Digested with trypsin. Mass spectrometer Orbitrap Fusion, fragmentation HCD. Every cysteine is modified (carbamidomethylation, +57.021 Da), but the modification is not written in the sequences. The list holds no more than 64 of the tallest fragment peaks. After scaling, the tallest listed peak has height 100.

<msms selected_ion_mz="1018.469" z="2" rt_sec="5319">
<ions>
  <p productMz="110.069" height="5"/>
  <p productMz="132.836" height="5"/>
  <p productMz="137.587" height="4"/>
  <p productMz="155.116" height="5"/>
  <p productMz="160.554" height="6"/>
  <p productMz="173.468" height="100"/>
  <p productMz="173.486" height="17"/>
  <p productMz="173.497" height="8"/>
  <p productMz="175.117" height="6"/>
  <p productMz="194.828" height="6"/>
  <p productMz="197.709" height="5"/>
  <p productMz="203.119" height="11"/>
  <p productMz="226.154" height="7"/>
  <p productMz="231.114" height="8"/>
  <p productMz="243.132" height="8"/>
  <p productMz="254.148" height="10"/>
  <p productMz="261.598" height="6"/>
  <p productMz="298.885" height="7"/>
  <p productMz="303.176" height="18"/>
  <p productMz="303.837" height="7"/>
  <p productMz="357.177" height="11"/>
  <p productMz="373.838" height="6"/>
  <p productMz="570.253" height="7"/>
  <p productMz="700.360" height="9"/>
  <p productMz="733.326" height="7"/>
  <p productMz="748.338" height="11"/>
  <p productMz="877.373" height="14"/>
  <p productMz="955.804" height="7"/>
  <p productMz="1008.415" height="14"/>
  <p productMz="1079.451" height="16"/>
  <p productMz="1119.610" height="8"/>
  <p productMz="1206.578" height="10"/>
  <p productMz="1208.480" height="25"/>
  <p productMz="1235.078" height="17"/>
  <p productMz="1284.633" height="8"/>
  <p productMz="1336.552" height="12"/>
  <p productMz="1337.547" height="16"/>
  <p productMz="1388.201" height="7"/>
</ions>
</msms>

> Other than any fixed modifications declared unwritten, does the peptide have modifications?
No, none.

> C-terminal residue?
Arginine (R).

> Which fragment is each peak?
1208.480 y10; 303.176 y2; 1079.451 y9; 1337.547 y11 isotope; 877.373 y7; 1008.415 y8; 1336.552 y11; 203.119 a2; 748.338 y6; 700.360 b6; 231.114 b2; 570.253 b5-NH3; 175.117 y1

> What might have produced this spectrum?
VMLENLQEAMEAQMDQR - 99%

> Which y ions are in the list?
y1, y2, y6, y7, y8, y9, y10 and y11.

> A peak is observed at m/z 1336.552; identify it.
You are looking at y11 at m/z 1336.552, which corresponds to the last 11 residues (QEAMEAQMDQR), charge 1+.